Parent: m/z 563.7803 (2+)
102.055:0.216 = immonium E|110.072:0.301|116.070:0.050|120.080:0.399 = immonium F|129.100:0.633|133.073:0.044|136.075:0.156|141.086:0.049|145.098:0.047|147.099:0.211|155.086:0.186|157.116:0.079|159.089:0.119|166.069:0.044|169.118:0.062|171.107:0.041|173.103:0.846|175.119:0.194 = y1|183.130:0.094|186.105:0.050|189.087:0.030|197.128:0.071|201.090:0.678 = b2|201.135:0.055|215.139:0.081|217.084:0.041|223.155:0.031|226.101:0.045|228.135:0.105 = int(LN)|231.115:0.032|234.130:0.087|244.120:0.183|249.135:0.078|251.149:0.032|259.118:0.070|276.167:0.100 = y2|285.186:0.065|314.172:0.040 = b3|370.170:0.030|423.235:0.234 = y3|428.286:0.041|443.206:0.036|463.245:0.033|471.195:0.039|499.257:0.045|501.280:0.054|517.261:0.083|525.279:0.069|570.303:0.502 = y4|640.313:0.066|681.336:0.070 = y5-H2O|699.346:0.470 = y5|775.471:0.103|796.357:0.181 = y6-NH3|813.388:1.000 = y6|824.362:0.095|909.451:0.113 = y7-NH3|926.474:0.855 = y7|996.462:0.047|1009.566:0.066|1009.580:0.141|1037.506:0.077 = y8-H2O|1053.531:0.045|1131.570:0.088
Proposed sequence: AELNEFFTR (confidence 99%)
Elemental formula: C51H75N13O16; Calculated monoisotopic mass: 1125.5455 Da; Precursor mass error: +0.5 ppm; Intensity explained: 51%; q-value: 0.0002; Specificity: one end was not made by the enzyme; Order not shown by the fragments: A1-E2

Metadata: Digest: trypsin.